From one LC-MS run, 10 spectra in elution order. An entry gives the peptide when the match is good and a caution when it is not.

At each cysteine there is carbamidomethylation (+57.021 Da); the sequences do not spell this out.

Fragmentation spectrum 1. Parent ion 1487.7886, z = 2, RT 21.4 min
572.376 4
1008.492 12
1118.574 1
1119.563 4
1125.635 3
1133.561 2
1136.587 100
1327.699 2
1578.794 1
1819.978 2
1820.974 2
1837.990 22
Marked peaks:
y10-H2O: 1118.574
y10-NH3: 1119.563
y10: 1136.587
b14-H2O: 1578.794
b16-H2O: 1819.978
b16-NH3: 1820.974
b16: 1837.990
Assignment: RAIIDSSIYYTNQALKFNTVVNDSLK with an M+1 precursor - 60%

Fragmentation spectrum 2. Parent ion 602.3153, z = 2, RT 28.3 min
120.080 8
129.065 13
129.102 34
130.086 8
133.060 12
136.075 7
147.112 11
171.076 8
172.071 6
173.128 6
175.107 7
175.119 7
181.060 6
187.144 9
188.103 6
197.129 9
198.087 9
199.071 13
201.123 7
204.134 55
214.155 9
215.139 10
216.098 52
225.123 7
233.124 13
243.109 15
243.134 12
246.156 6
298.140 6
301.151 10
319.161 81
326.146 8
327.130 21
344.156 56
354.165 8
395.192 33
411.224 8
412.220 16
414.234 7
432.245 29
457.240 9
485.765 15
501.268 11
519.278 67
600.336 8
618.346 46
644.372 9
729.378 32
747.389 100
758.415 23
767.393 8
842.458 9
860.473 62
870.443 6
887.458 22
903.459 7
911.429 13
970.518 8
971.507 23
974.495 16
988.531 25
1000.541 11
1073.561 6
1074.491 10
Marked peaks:
y1-H2O: 129.102
y1-NH3: 130.086
y1: 147.112
internal-SL-CO: 173.128
a2: 188.103
b2-H2O: 198.087
b2-NH3: 199.071
internal-SL: 201.123
y2: 204.134
internal-IE-CO: 215.139
b2: 216.098
internal-IE-H2O: 225.123
internal-NQ: 243.109
internal-IE: 243.134
y3-H2O: 301.151
y3: 319.161
b3-H2O: 326.146
b3-NH3: 327.130
b3: 344.156
y4-H2O: 414.234
y4: 432.245
b4: 457.240
y9-H2O++: 485.765
y5-H2O: 501.268
y5: 519.278
y6-H2O: 600.336
y6: 618.346
y7-H2O: 729.378
y7: 747.389
y8-H2O: 842.458
y8: 860.473
y9-H2O: 970.518
y9-NH3: 971.507
y9: 988.531
Assignment: TNQIEVSLN[+0.9840]GK - 99%
Theoretical neutral mass: 1202.6143 Da
Intensity explained: 73%
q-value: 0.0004
Source protein: Uncharacterized protein (Fjoh_2853, A5FFZ4)
Location: 121-131
Species: Flavobacterium johnsoniae

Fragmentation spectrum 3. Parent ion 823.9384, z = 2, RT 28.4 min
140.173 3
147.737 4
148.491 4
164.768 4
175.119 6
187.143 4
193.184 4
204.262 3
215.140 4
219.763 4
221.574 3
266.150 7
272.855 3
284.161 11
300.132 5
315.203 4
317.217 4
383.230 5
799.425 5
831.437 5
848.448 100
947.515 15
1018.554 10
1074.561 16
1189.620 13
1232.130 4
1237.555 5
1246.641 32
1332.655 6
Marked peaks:
y1: 175.119
a2: 187.143
b2: 215.140
b3-H2O: 284.161
internal-GGNA: 300.132
b4-H2O: 383.230
b9: 799.425
y8: 848.448
y9: 947.515
y10: 1018.554
y12: 1189.620
y13: 1246.641
Assignment: LTSVGGNAVPTTSSISR - 90%
Theoretical neutral mass: 1645.8635 Da
Intensity explained: 72%
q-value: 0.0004
Source protein: Hypothetical lipoprotein (Fjoh_0405, A5FMX3)
Location: 29-45
Species: Flavobacterium johnsoniae

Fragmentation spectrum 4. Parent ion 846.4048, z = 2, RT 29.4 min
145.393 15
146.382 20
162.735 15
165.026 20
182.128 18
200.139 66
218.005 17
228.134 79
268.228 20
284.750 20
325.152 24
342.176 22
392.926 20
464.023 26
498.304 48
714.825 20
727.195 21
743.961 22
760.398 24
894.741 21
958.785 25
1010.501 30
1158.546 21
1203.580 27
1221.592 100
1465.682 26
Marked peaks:
a2: 200.139
b2: 228.134
b3-NH3: 325.152
b3: 342.176
y4: 498.304
y6: 760.398
y8: 1010.501
y10-H2O: 1203.580
y10: 1221.592
Assignment: NLNEPNSYFN[+0.9840]HTLK - 90%
Theoretical neutral mass: 1690.7951 Da
Intensity explained: 55%
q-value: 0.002
Source protein: cellulase (Fjoh_1022, A5FL64)
Location: 349-362
Species: Flavobacterium johnsoniae

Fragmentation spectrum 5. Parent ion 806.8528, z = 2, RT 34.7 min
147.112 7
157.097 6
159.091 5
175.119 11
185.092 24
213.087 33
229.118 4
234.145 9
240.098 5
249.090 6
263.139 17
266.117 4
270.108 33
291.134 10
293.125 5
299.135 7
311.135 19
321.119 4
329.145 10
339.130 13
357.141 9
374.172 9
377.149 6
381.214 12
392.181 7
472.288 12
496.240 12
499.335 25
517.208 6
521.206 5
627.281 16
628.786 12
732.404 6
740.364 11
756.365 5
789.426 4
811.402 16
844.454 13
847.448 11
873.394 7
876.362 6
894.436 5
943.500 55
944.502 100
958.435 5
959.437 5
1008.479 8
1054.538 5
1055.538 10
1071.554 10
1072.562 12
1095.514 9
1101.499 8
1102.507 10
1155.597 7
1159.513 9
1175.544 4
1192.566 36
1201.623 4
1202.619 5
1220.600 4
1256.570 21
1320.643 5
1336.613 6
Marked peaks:
y1: 147.112
a2: 185.092
b2: 213.087
y2: 234.145
b3: 270.108
internal-PSN: 299.135
a4: 329.145
b4-H2O: 339.130
b4: 357.141
y3: 381.214
y4: 496.240
internal-PSNM[+15.9949]A: 517.208
y5: 627.281
y11++: 628.786
y6: 740.364
y7: 811.402
y8-CH4SO: 894.436
y8: 958.435
y8 M+1: 959.437
y9-CH4SO: 1008.479
y10-CH4SO: 1095.514
y10: 1159.513
y11-CH4SO: 1192.566
y11: 1256.570
y13-CH4SO: 1336.613
Assignment: [+26.0157]-ADGSPSNM[+15.9949]ALMDFSK - 85%
Theoretical neutral mass: 1611.6909 Da
Intensity explained: 43%
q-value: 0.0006
Source protein: Hypothetical lipoprotein (Fjoh_0823, A5FLQ8)
Location: 263-277
Species: Flavobacterium johnsoniae

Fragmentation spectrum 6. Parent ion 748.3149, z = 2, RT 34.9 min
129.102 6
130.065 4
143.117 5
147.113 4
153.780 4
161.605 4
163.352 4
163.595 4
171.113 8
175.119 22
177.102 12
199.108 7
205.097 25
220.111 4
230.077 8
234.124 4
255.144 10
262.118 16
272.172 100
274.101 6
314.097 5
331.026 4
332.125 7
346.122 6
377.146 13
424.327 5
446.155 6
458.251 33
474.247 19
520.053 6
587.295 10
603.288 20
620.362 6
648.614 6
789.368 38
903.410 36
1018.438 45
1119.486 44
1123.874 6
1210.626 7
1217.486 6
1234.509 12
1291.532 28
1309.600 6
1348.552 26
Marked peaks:
y1: 175.119
a2: 177.102
b2: 205.097
internal-DN: 230.077
a3: 234.124
y2-NH3: 255.144
b3: 262.118
y2: 272.172
internal-GDT: 274.101
internal-EW[+15.9949]: 332.125
b4: 377.146
y3: 474.247
y4: 603.288
y5: 789.368
y6: 903.410
y7: 1018.438
y8: 1119.486
y9-NH3: 1217.486
y9: 1234.509
y10: 1291.532
y11: 1348.552
Assignment: FGGDTDNWEW[+15.9949]PR - 50%; FGGDTDNW[+15.9949]EWPR - 20%

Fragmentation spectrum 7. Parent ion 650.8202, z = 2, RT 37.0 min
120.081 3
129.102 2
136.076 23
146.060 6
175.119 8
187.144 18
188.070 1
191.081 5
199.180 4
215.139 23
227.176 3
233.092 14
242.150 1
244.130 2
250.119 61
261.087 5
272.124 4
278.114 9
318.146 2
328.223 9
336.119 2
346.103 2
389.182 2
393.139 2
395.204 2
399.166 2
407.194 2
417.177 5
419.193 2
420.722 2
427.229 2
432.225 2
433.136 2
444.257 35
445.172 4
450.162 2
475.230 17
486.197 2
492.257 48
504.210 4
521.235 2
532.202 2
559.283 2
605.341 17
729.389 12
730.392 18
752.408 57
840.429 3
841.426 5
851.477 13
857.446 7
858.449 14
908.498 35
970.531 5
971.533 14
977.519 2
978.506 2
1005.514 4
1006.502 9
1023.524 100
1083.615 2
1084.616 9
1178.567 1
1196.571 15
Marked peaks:
immonium F: 120.081
immonium Y: 136.076
y1: 175.119
a2: 250.119
b2-NH3: 261.087
internal-N[+0.9840]GV: 272.124
b2: 278.114
internal-PGY: 318.146
internal-YN[+0.9840]G: 336.119
b3: 393.139
y3: 395.204
internal-N[+0.9840]GVF: 419.193
b4-NH3: 433.136
b4: 450.162
y4-NH3: 475.230
y4: 492.257
b5-NH3: 532.202
y5: 605.341
y6: 752.408
y7: 851.477
y8: 908.498
y9-NH3: 1006.502
y9: 1023.524
Assignment: NYN[+0.9840]GVFLPGYR - 99%
Theoretical neutral mass: 1299.6248 Da
Intensity explained: 61%
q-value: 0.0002
Source protein: 4-hydroxyphenylpyruvate dioxygenase (Fjoh_0729, A5FM06)
Location: 159-169
Species: Flavobacterium johnsoniae

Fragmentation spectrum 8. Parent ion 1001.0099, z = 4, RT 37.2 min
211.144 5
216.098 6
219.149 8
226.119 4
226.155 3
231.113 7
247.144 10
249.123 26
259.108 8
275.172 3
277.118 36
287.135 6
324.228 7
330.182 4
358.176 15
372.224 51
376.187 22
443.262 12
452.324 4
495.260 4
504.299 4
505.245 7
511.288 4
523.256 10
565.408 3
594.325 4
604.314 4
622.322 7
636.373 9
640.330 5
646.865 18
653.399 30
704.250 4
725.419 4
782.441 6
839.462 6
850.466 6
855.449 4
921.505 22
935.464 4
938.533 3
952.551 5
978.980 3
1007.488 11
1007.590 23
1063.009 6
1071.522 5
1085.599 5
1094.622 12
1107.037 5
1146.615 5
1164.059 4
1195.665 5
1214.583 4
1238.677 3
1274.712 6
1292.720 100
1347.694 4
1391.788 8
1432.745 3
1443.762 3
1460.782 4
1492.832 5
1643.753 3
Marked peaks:
internal-PL: 211.144
internal-TN: 216.098
internal-FV-CO: 219.149
internal-APG: 226.119
internal-KP: 226.155
internal-FV: 247.144
a2: 249.123
b2-H2O: 259.108
y3: 275.172
b2: 277.118
internal-TNA: 287.135
internal-PLI: 324.228
b3-H2O: 358.176
y4: 372.224
b3: 376.187
y5: 443.262
internal-KPLI: 452.324
a4: 495.260
y10++: 504.299
b4-H2O: 505.245
internal-PTSPK: 511.288
b4: 523.256
a5: 594.325
b5-H2O: 604.314
b5: 622.322
y7-NH3: 636.373
internal-PTSPKE: 640.330
y13++: 646.865
y7: 653.399
y8: 782.441
y17++: 855.449
y18++: 935.464
y19++: 978.980
y20++: 1007.488
y10: 1007.590
y21-NH3++: 1063.009
y21++: 1071.522
y11: 1094.622
y22++: 1107.037
y23++: 1164.059
y12: 1195.665
y24++: 1214.583
y13-H2O: 1274.712
y13: 1292.720
b12: 1347.694
y14: 1391.788
y28++: 1432.745
b13-NH3: 1443.762
b13: 1460.782
y15: 1492.832
Assignment: EFVFVNN[+0.9840]GTKPLIITNAQGSCGCTVPTSPKEPIAPGAK - 70%; EFVFVN[+0.9840]NGTKPLIITNAQGSCGCTVPTSPKEPIAPGAK - 10%
Source protein: DUF1573 domain-containing protein (Fjoh_1722, A5FJ62)
Location: 62-99
Species: Flavobacterium johnsoniae

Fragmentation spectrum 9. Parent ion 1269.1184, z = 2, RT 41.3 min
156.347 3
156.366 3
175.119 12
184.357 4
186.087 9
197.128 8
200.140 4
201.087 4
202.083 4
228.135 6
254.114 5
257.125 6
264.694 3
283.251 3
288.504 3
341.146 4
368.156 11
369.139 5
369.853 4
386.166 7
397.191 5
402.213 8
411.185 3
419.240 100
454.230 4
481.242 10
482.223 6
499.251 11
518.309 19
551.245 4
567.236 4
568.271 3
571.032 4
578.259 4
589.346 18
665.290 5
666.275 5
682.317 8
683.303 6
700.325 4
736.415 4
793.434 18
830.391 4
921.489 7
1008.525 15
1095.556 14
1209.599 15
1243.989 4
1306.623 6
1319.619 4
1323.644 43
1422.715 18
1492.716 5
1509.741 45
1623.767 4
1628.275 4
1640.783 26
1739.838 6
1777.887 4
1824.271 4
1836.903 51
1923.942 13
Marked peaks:
y1: 175.119
internal-AN: 186.087
internal-PV: 197.128
internal-NL-CO: 200.140
b2: 201.087
internal-NS: 202.083
internal-NL: 228.135
b3-H2O: 254.114
internal-AAN: 257.125
b4-H2O: 368.156
b4-NH3: 369.139
b4: 386.166
y3-NH3: 402.213
y3: 419.240
b5-H2O: 481.242
b5-NH3: 482.223
b5: 499.251
y4: 518.309
y5: 589.346
b7-H2O: 682.317
b7-NH3: 683.303
b7: 700.325
y6: 736.415
y7: 793.434
y8: 921.489
y9: 1008.525
y10: 1095.556
y11: 1209.599
y12-NH3: 1306.623
y12: 1323.644
y13: 1422.715
y14-NH3: 1492.716
y14: 1509.741
y15-NH3: 1623.767
y15: 1640.783
y16: 1739.838
y17: 1836.903
y18: 1923.942
Assignment: EAANLNSPVMSVNNSSQGFAVPFR with an M+1 precursor - 99%
Theoretical neutral mass: 2535.2176 Da
Intensity explained: 86%
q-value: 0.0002
Source protein: Uncharacterized protein (Fjoh_2052, A5FI92)
Location: 242-265
Species: Flavobacterium johnsoniae

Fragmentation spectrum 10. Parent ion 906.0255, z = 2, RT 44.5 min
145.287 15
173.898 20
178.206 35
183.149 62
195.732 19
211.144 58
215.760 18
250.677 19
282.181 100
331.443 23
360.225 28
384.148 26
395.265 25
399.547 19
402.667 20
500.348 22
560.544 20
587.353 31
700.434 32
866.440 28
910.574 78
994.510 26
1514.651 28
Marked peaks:
a2: 183.149
b2: 211.144
b3: 282.181
y3: 360.225
b4: 395.265
y5: 587.353
y6: 700.434
y8: 910.574
Assignment: PLALGNFSTPIILNNVK - 90%
Theoretical neutral mass: 1810.0353 Da
Intensity explained: 55%
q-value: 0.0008
Source protein: VWFA domain-containing protein (Fjoh_2058, A5FI82)
Location: 297-313
Species: Flavobacterium johnsoniae

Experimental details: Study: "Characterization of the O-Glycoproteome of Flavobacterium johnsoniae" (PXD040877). Biological source: Flavobacterium johnsoniae UW101. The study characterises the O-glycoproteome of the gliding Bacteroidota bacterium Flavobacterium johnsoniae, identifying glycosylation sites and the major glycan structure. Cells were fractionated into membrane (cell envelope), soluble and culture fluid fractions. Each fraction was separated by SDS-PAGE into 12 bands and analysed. Sample details: strain: UW101; extract: SDS-PAGE gel bands, trypsin digest. The proteins were cleaved with trypsin. Recorded on Orbitrap Fusion Lumos.